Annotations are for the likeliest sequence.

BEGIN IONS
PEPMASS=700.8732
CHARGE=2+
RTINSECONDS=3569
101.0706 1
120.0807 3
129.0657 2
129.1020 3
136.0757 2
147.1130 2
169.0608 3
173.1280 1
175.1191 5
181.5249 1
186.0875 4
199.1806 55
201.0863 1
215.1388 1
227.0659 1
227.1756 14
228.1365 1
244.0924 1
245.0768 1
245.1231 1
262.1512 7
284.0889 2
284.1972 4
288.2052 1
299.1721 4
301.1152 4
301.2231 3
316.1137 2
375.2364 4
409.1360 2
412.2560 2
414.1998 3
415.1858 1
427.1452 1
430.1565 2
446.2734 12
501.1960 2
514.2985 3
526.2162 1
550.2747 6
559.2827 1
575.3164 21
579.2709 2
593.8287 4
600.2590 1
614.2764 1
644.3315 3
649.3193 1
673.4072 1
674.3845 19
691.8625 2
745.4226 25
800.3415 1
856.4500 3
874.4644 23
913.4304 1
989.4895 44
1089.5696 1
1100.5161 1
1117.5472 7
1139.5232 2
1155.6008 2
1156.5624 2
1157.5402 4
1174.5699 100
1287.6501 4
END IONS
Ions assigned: [(175.1191, "y(1) +R"), (262.1512, "y(2) +S"), (375.2364, "y(3) +I"), (446.2734, "y(4) +A"), (575.3164, "y(5) +Q[Deamidated]"), (674.3845, "y(6) +V"), (745.4226, "y(7) +A"), (874.4644, "y(8) +E"), (989.4895, "y(9) +D"), (1117.5472, "y(10) +Q"), (559.2827, "y(10)²⁺"), (1174.5699, "y(11) +G"), (1287.6501, "y(12) +I"), (644.3315, "y(12)²⁺"), (227.1756, "b(2) +II"), (284.1972, "b(3) +G"), (412.2560, "b(4) +Q"), (245.1231, "y(2)-NH3"), (856.4500, "y(8)-H2O"), (1100.5161, "y(10)-NH3"), (550.2747, "y(10)-H2O²⁺"), (1156.5624, "y(11)-H2O"), (1157.5402, "y(11)-NH3"), (579.2709, "y(11)-NH3²⁺"), (199.1806, "a(2)"), (691.8625, "parent-H2O²⁺"), (186.0875, "internal GQ"), (201.0863, "internal EA"), (227.0659, "internal DE-H2O"), (244.0924, "internal QD"), (245.0768, "internal DE"), (299.1721, "internal IGQ"), (301.1152, "internal GQD"), (316.1137, "internal DEA"), (414.1998, "internal IGQD"), (415.1858, "internal DEAV"), (430.1565, "internal GQDE"), (101.0706, "imm. Q")]
Match: IIGQDEAVQ[Deamidated]AISR (very high, 99%)
Chemical formula: C59H101N17O22; Error: +0.8 ppm; Intensity explained: 89%; Bond coverage: 12 of 12; Residues whose order the peaks leave open: none

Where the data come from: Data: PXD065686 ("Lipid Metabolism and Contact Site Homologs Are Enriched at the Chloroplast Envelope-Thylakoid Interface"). Sample species: Lathyrus oleraceus. Conditions of this sample: material: chloroplast membrane fraction; extract: sucrose gradient membrane fraction, in-gel tryptic digest. Proteins were cut into peptides with trypsin. Spectra were acquired on Orbitrap Eclipse.